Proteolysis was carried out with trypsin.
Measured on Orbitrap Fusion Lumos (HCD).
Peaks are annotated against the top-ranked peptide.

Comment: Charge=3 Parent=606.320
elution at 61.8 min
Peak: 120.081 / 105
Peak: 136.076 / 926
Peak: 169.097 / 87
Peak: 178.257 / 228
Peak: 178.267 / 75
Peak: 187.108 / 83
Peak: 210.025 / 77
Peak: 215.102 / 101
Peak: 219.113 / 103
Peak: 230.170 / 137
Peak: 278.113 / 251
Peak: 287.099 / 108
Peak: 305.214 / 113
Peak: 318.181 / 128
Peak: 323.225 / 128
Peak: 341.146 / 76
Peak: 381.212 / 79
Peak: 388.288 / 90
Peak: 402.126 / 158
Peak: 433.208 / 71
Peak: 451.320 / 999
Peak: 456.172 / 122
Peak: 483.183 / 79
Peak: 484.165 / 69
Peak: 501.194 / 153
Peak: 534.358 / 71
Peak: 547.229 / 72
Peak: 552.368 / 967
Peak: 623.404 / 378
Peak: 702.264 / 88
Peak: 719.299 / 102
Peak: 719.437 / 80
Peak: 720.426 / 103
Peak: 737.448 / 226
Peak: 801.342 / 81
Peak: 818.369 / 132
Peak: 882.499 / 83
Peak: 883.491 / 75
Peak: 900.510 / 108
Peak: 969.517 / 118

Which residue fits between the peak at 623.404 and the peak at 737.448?
gap=114.044; residue=asparagine (N); residue mass=114.043

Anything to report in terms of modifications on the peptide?
Yes, as follows: a TMTpro tag on K14.

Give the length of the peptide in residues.
Number of residues: 14.

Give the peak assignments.
m/z 451.320: y1
m/z 552.368: y2
m/z 136.076: immonium Y
m/z 623.404: y3
m/z 278.113: internal-YN
m/z 737.448: y4
m/z 402.126: internal-DGND
m/z 501.194: b5
m/z 818.369: b8
m/z 318.181: internal-VFA
m/z 305.214: tag ion
m/z 900.510: y5
m/z 287.099: internal-DGN
m/z 120.081: immonium F
m/z 720.426: y4-NH3
m/z 219.113: internal-FA
m/z 215.102: b2
m/z 882.499: y5-H2O
m/z 187.108: a2
m/z 801.342: b8-NH3
m/z 719.437: y4-H2O
m/z 483.183: b5-H2O
m/z 883.491: y5-NH3
m/z 534.358: y2-H2O
m/z 433.208: internal-DVFA
m/z 484.165: b5-NH3

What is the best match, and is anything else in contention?
VDGNDVFAVYNATK[TMTpro] (prob. 99%)

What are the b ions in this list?
b2, b5 and b8.

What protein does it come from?
2-oxoisovalerate dehydrogenase subunit alpha, mitochondrial (Bckdha, P50136), residues 295 to 308.

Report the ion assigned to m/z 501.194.
The peak at m/z 501.194 belongs to b5, i.e. the first 5 residues (VDGND), charge 1+.

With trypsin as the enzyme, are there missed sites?
Zero missed sites.